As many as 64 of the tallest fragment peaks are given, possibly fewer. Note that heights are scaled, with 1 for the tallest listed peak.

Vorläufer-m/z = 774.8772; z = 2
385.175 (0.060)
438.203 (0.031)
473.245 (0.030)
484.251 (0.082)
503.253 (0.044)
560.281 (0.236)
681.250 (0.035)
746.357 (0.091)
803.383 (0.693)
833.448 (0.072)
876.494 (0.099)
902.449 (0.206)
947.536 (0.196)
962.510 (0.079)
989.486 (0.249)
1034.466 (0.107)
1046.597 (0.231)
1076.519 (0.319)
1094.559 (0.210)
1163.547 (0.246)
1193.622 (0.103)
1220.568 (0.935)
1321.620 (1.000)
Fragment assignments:
mz,ion
503.253,y5
560.281,y6
902.449,y9
1076.519,y11
1163.547,y12
1220.568,y13
1321.620,y14
746.357,b8
803.383,b9
989.486,b10
Candidates:
* NLTGSSSVGWGGGVDR: firm, 99%
Molecular formula: C64H101N21O24
Precursor error: +4.5 ppm
Bonds covered: 9 of 15
Precursor neutral mass: 1547.740 Da
Order not fixed by the main ion series: N1-L2, G12-R16

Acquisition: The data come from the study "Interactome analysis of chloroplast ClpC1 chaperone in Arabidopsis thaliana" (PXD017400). The sample is from Arabidopsis thaliana. Cleavage enzyme: trypsin. Spectra from Q Exactive.